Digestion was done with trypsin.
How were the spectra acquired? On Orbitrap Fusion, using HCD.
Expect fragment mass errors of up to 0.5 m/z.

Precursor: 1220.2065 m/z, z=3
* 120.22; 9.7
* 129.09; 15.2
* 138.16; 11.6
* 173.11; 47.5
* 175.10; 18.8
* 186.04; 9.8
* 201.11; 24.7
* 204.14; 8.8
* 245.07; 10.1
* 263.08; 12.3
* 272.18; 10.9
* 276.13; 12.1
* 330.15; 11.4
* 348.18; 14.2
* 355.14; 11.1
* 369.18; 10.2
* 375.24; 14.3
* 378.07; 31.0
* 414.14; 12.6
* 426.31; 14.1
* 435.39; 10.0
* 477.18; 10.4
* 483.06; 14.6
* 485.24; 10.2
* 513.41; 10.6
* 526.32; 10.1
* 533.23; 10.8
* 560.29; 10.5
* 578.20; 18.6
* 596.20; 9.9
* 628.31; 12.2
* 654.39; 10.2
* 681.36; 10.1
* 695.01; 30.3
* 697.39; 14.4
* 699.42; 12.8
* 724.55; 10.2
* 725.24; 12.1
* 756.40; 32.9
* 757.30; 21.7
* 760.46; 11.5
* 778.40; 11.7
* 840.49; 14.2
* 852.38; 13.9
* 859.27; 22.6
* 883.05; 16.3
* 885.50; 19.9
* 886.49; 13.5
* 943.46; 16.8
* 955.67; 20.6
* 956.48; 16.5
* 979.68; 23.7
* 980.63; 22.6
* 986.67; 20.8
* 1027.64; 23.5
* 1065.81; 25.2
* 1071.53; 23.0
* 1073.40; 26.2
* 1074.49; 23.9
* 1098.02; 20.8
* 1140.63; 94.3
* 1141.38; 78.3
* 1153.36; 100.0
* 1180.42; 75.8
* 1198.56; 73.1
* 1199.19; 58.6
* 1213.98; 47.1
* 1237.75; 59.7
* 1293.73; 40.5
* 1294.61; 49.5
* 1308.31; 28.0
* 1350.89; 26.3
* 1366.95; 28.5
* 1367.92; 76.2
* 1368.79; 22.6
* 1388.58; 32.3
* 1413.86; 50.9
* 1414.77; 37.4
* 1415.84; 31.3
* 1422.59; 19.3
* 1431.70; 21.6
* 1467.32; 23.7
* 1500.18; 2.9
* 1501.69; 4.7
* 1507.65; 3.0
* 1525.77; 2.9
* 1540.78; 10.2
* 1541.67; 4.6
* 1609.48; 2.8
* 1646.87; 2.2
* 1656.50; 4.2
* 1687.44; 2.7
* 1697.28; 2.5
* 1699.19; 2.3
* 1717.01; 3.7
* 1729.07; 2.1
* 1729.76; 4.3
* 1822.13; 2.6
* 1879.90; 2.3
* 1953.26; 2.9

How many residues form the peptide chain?
33 residues in total.

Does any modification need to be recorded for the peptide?
Yes. Mods: oxidation on M3.

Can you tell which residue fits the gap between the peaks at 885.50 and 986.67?
Observed 101.17, residue mass 101.05, matched to threonine (T).

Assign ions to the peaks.
175.10,y1
276.13,y2
375.24,y3
699.42,y6
756.40,y7
885.50,y8
986.67,y9
1073.40,y10
1180.42,y22(2+)
1237.75,y23(2+)
1294.61,y24(2+)
1367.92,y25(2+)
1656.50,y30(2+)
1729.76,y31(2+)
201.11,b2
348.18,b3
578.20,b5
725.24,b6
1071.53,b9
1293.73,b23(2+)
681.36,y6-18
883.05,y16-18(2+)
330.15,b3-18
560.29,b5-18
778.40,b7-18
173.11,a2
120.22,Imm-F
886.49,y8 13C

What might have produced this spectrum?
{"TVM[+15.9949]DDFAQFLDTCCKAADKDTCFSTEGPNLVTR": "near certain"}

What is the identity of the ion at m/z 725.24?
It is b6 at m/z 725.24: the first 6 residues (TVMDDF), charge 1+.